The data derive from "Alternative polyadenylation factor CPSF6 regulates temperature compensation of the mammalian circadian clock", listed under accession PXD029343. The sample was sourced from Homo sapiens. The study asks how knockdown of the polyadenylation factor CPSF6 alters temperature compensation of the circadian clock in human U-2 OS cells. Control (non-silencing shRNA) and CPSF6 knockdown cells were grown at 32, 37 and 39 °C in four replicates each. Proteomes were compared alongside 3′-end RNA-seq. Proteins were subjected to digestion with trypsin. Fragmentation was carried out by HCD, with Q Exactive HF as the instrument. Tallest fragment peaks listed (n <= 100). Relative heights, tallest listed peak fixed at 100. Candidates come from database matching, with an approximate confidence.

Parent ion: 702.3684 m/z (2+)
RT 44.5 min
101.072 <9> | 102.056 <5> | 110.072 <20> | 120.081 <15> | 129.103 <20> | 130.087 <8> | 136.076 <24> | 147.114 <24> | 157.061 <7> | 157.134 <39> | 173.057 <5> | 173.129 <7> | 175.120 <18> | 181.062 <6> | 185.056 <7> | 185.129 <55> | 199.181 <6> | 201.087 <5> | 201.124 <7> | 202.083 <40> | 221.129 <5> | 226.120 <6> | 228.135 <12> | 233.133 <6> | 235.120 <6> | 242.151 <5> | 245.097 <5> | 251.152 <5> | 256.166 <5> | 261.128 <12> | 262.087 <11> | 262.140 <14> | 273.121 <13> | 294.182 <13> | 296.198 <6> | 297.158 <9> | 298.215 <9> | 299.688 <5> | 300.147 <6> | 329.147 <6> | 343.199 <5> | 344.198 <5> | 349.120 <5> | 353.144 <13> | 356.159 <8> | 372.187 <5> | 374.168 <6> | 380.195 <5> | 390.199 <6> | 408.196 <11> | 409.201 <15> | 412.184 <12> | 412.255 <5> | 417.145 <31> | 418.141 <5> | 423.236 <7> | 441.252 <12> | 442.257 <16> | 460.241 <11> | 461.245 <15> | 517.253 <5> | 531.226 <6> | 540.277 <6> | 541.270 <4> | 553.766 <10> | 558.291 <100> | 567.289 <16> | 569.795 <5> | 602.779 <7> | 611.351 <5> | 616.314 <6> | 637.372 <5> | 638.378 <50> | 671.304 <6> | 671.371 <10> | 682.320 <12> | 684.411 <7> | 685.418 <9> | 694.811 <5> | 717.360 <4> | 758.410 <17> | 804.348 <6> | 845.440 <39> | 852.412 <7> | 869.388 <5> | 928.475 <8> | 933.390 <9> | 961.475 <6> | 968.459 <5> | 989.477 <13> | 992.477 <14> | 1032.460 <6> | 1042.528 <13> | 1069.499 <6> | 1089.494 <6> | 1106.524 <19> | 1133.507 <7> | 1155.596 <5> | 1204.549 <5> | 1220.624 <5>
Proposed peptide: ALINM(ox)SSLPAQDK, 99%
PTMs: oxidation on M5
Elemental formula: C59H102N16O21S
Theoretical neutral mass: 1402.7126 Da
Backbone bonds with an ion: 10 of 12
Protein match: Nuclear cap-binding protein subunit 3 (NCBP3, Q53F19)
Location: 174-186
Order taken from the database: A1-L2, P9-A10
Explained peaks: 101.072 -> immonium Q, 129.103 -> y1-H2O, 130.087 -> y1-NH3, 147.114 -> y1, 157.134 -> a2, 185.129 -> b2, 262.140 -> y2, 297.158 -> int(PAQ), 298.215 -> b3, 349.120 -> int(NM(ox)S), 372.187 -> y3-H2O, 390.199 -> y3, 412.184 -> int(PAQD), 412.255 -> b4, 540.277 -> y5-H2O, 553.766 -> y10²⁺, 558.291 -> y5, 671.371 -> y6, 758.410 -> y7, 845.440 -> y8, 928.475 -> y9-CH4SO, 992.477 -> y9, 1042.528 -> y10-CH4SO, 1089.494 -> y10-NH3, 1106.524 -> y10